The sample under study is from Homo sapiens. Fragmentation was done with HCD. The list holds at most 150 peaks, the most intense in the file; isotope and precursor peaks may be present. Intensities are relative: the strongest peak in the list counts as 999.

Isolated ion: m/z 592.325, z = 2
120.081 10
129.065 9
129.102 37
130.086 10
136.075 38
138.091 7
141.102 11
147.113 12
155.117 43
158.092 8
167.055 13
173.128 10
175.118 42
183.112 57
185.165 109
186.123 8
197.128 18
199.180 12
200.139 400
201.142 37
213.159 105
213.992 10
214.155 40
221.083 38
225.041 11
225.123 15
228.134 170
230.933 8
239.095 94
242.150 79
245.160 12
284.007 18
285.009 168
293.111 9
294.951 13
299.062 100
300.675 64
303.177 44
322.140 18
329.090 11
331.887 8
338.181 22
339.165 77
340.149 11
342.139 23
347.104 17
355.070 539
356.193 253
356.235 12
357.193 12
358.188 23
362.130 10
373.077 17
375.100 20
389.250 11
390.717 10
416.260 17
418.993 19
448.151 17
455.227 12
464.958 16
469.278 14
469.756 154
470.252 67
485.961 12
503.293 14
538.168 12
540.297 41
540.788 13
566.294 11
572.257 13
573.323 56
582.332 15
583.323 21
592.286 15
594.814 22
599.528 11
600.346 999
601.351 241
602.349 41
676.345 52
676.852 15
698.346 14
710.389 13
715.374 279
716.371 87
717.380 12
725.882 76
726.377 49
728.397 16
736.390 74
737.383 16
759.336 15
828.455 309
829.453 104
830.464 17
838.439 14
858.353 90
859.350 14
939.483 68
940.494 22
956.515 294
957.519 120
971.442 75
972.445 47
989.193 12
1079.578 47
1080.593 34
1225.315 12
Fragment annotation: 175.118 is y1 +R, 303.177 is y2 +Q, 416.260 is y3 +I, 503.293 is y4 +S, 600.346 is y5 +P, 300.675 is y5++, 715.374 is y6 +D, 358.188 is y6++, 828.455 is y7 +I, 956.515 is y8 +Q, 228.134 is b2 +NL, 356.193 is b3 +Q, 469.278 is b4 +I, 158.092 is y1-NH3, 582.332 is y5-H2O, 698.346 is y6-NH3, 939.483 is y8-NH3, 469.756 is y8-H2O++, 338.181 is b3-H2O, 339.165 is b3-NH3, 566.294 is b5-H2O, 200.139 is a2, 583.323 is parent-H2O++, 214.155 is int(LQ-CO), 242.150 is int(LQ), 201.142 is a2 iso1, 357.193 is b3 iso1, 601.351 is y5 iso1, 602.349 is y5 iso2, 716.371 is y6 iso1, 717.380 is y6 iso2, 829.453 is y7 iso1, 940.494 is y8-NH3 iso1, 957.519 is y8 iso1
Candidate: NLQIDPSIQR
Match confidence: confident, 99%
Mods: none | Share of listed intensity explained: 60% | Bond coverage: 8 of 9 | Source protein: Keratin, type II cytoskeletal 5 (KRT5, P13647) | Residues: 154-163 | Species: Homo sapiens